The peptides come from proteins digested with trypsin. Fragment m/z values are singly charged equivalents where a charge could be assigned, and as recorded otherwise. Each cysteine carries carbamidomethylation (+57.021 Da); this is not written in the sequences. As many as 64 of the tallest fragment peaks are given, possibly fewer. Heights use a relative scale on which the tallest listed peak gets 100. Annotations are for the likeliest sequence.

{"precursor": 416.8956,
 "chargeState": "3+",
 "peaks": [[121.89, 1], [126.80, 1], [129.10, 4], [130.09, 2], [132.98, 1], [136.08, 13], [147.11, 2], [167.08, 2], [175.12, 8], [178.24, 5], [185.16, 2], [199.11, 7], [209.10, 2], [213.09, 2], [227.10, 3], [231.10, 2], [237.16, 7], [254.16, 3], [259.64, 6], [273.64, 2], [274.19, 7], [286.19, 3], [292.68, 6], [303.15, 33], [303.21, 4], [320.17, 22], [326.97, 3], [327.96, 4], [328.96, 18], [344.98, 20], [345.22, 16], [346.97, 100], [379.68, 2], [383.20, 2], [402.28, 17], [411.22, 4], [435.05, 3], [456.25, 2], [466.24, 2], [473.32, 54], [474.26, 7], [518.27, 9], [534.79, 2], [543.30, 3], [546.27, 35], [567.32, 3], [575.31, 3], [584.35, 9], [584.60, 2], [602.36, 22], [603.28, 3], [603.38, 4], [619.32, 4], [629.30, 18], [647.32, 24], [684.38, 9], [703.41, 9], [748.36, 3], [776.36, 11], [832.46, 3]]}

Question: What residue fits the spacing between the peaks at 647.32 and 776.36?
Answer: The spacing comes out at 129.04. That corresponds to glutamate (E), residue mass 129.04.

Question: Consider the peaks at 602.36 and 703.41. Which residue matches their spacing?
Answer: Peak-to-peak difference 101.05; matches threonine (T), residue mass 101.05.

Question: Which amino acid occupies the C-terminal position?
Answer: It is lysine (K).

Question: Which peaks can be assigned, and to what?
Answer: 129.10 is y1-H2O; 130.09 is y1-NH3; 136.08 is Imm-Y; 147.11 is y1; 199.11 is PE-CO internal; 213.09 is ET-H2O internal; 227.10 is PE internal; 231.10 is ET internal; 237.16 is y4++; 254.16 is RP internal; 273.64 is b4++; 286.19 is y2-NH3; 292.68 is y5-H2O++; 303.15 is b2-NH3; 303.21 is y2; 320.17 is b2; 379.68 is b6-H2O++; 383.20 is RPE internal; 402.28 is y3; 411.22 is parent-NH3+++; 456.25 is y8-H2O++; 473.32 is y4; 518.27 is a4; 534.79 is y9-NH3++; 543.30 is y9++; 546.27 is b4; 584.35 is y5-H2O; 602.36 is y5; 619.32 is a5; 629.30 is b5-H2O; 647.32 is b5; 703.41 is y6; 748.36 is a6; 776.36 is b6; 832.46 is y7

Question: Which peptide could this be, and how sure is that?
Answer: YRPETEAVRK (0.99)

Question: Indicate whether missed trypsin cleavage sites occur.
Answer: 1 missed: after R9.

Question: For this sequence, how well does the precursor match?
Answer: The error is +2.2 ppm relative to the theoretical m/z of 416.8947.

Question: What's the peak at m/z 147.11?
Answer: The signal at m/z 147.11 is annotated y1: the last residue (K), charge 1+.